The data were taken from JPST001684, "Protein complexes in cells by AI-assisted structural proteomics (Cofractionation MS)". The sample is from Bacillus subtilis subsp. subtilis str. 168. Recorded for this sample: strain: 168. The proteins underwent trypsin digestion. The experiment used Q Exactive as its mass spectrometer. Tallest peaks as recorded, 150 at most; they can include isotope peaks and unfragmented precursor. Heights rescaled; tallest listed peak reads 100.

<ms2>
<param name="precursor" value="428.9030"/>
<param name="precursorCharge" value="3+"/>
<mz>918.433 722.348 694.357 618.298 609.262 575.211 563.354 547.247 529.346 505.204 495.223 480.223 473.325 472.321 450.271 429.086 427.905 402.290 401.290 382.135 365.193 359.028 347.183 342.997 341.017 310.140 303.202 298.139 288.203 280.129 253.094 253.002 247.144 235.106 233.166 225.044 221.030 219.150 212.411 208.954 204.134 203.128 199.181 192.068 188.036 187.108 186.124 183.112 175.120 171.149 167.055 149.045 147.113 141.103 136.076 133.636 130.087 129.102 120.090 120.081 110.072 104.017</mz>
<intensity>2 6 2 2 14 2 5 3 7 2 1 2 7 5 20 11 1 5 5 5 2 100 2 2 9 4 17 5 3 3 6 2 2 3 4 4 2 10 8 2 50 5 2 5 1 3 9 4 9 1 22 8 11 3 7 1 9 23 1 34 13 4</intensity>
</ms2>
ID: NIHDELLFVGK
Estimated confidence: almost certain
Next best: n/a
Modifications: none
Monoisotopic mass: 1283.6874 Da
Error: -0.2 ppm
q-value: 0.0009
Source protein: Uncharacterized protein YurQ (yurQ, O32158)
Protein positions: 51-61
Precursor neutral mass: 1283.687 Da
Order taken from the database: N1-H3
Annotation: 110.072 (imm(H)); 120.081 (imm(F)); 129.102 (y1-18); 130.087 (y1-17); 147.113 (y1); 186.124 (y2-18); 187.108 (y2-17); 204.134 (y2); 303.202 (y3); 347.183 (b3-18); 365.193 (b3); 382.135 (internal HDE); 450.271 (y4); 480.223 (b4); 495.223 (internal IHDE); 563.354 (y5); 609.262 (b5); 722.348 (b6)